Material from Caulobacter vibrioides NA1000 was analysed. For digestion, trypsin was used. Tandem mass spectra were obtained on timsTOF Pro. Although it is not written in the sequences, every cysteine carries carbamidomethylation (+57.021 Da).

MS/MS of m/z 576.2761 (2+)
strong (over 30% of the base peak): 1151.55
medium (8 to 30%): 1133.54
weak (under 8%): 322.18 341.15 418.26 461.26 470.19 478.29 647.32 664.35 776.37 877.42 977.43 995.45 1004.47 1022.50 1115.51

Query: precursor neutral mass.
1150.538 Da, the result of (m/z minus 1.00728) times 2.

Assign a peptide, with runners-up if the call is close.
  EQTEADFRR, probability 0.99

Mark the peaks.
ion	m/z
b3-18	341.15
y3-17	461.26
b4-18	470.19
y3	478.29
y5-17	647.32
y5	664.35
y6-17	776.37
y7-17	877.42
b8	977.43
y8-18	1004.47
y8	1022.50
precursor	1151.55

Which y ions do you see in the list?
y3, y5 and y8.